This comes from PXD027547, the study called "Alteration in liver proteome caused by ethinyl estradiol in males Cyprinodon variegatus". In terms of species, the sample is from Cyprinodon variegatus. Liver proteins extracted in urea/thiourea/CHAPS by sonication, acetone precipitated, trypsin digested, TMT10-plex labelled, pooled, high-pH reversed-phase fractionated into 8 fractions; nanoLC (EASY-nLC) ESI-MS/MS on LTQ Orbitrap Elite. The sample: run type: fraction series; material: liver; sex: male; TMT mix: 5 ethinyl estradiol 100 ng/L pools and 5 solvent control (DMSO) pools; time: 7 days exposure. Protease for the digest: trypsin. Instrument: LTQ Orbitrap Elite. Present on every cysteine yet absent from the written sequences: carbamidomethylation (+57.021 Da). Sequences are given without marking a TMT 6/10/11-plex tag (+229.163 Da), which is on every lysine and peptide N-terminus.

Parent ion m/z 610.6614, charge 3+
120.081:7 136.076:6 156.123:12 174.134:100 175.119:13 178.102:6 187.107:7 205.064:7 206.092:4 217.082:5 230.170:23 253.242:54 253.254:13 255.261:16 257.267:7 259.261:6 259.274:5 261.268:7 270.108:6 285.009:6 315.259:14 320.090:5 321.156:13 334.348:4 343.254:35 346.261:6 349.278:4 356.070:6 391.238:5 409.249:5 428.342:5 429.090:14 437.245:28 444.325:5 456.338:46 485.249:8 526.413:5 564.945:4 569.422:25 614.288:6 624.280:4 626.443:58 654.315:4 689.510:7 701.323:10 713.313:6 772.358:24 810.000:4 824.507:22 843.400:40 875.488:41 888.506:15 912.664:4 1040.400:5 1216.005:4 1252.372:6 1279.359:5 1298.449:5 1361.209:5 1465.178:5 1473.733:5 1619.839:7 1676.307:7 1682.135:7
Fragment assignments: 120.08 Imm-F, 136.08 Imm-Y, 175.12 y1, 230.17 tag ion, 315.26 a1, 320.09 internal GM[+15.9949]D, 321.16 y2-NH3, 343.25 b1, 428.34 a2, 456.34 b2, 485.25 y3, 569.42 b3, 614.29 y4, 626.44 b4, 701.32 y5, 772.36 y6, 824.51 b6-CH4SO, 843.40 y7, 888.51 b6
Assignment: IIIGM[+15.9949]DVAASEFYR
How sure: 99%
Not ruled out: none in contention
Calculated monoisotopic mass: 1828.9596 Da
Precursor error: +1.5 ppm
Neutral mass: 1828.962 Da
Residues whose order the peaks leave open: M5-D6, F12-Y13